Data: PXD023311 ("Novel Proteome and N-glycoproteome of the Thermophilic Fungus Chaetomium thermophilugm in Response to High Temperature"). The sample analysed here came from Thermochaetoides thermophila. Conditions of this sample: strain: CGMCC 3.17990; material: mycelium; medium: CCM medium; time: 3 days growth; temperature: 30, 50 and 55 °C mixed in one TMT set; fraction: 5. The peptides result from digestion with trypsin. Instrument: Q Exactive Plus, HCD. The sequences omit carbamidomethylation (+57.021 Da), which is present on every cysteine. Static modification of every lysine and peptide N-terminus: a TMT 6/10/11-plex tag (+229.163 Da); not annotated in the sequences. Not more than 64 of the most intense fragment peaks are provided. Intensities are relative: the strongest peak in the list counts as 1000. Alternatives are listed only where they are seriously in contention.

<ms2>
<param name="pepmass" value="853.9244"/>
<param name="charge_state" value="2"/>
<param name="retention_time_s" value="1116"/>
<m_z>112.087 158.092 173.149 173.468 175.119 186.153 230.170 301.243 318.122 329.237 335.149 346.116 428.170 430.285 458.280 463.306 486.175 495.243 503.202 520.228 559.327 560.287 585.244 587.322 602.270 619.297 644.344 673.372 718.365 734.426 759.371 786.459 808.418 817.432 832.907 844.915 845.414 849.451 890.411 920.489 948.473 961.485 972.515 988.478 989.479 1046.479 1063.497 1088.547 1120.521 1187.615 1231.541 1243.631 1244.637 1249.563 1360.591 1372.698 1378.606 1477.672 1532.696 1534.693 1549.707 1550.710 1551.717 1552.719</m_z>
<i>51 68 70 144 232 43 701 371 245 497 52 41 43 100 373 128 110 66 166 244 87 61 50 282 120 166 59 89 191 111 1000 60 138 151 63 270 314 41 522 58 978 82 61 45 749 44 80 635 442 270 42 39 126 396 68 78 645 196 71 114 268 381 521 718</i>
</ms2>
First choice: VEEGDMVVVGQCR, almost certain
Modified residues: only the fixed ones
Precursor mass error: +0.7 ppm
Intensity explained: 74%
Taxon: Chaetomium thermophilum
Peak identities: 112.087 = imm(R-NH3), 158.092 = y1-NH3, 175.119 = y1, 230.170 = tag ion, 301.243 = a1, 318.122 = y2-NH3, 329.237 = b1, 335.149 = y2, 346.116 = int. GQC, 430.285 = a2, 458.280 = b2, 503.202 = y4-NH3, 520.228 = y4, 559.327 = a3, 587.322 = b3, 602.270 = y5-NH3, 619.297 = y5, 644.344 = b4, 718.365 = y6, 759.371 = b5, 817.432 = y7, 844.915 = parent-H2O²⁺, 845.414 = parent-NH3²⁺, 890.411 = b6, 948.473 = y8, 961.485 = a7, 989.479 = b7, 1046.479 = y9-NH3, 1063.497 = y9, 1088.547 = b8, 1120.521 = y10, 1187.615 = b9, 1244.637 = b10, 1249.563 = y11, 1360.591 = y12-H2O, 1372.698 = b11, 1378.606 = y12